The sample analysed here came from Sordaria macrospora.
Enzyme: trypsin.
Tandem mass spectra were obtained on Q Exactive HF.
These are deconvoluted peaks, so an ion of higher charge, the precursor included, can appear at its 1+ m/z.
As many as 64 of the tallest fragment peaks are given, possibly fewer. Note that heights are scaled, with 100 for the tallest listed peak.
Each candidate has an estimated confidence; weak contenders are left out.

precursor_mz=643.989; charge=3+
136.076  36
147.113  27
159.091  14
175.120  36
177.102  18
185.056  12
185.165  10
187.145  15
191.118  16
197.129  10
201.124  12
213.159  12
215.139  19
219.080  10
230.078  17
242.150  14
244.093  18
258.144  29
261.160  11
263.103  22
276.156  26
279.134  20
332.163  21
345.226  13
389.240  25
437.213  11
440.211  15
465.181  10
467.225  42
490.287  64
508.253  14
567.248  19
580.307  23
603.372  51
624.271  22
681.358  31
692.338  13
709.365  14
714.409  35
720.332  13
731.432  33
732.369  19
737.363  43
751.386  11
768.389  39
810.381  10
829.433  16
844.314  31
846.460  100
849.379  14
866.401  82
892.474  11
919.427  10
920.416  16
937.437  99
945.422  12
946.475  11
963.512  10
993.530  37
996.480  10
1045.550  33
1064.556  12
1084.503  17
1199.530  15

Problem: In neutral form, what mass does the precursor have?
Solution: 1928.945 Da, found by subtracting 1.00728 from the m/z and multiplying the difference by 3.

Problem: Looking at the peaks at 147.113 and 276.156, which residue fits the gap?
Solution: The residue mass of glutamate (E) is 129.043, which matches the gap of 129.043.

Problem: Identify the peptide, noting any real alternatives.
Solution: DNSLHGLEAFDQLTLEK
ID confidence: 99%

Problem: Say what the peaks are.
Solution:
  147.113 y1
  276.156 y2
  389.240 y3
  490.287 y4
  603.372 y5
  731.432 y6
  846.460 y7
  993.530 y8
  1064.556 y9
  230.078 b2
  567.248 b5
  624.271 b6
  737.363 b7
  866.401 b8
  937.437 b9
  1084.503 b10
  1199.530 b11
  258.144 y2-H2O
  714.409 y6-NH3
  829.433 y7-NH3
  720.332 b7-NH3
  849.379 b8-NH3
  919.427 b9-H2O
  920.416 b9-NH3
  709.365 a7
  187.145 internal LT-CO
  197.129 internal LT-H2O
  201.124 internal SL
  215.139 internal LT
  242.150 internal QL
  244.093 internal DQ
  263.103 internal FD
  437.213 internal HGLE

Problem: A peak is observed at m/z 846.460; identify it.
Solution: m/z 846.460 corresponds to y7, i.e. the last 7 residues (DQLTLEK), charge 1+.

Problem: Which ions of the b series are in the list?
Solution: b2, b5, b6, b7, b8, b9, b10 and b11.